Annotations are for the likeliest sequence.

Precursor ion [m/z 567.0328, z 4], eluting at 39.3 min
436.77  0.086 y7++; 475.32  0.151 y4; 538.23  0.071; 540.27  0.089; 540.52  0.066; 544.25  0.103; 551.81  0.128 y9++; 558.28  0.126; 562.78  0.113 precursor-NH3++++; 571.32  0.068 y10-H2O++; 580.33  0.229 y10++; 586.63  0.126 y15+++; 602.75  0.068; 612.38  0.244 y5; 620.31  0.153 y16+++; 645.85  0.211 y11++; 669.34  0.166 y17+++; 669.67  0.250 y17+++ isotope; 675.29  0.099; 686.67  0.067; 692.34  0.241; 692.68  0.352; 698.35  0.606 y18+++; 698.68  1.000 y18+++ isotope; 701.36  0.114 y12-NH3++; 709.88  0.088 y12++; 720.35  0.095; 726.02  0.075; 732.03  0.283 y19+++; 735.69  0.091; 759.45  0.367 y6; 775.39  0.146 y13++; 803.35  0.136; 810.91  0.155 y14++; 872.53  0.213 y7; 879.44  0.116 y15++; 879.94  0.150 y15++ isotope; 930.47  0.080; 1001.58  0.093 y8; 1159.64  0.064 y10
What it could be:
1. ATSFTHAMQMGTEIFHSLKK (firm, 99%)
Formula: C100H157N27O29S2; Theoretical neutral mass: 2264.1082 Da; Precursor mass error: -2.7 ppm; Bonds covered: 16 of 19; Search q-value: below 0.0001; Order taken from the database: S17-K20

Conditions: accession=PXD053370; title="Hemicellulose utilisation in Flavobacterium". Source species: Flavobacterium sp. F52. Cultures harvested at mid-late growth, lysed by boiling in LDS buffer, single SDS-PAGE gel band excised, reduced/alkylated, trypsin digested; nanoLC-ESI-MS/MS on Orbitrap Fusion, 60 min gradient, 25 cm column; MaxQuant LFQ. The protease used was trypsin. Instrument: Orbitrap Fusion.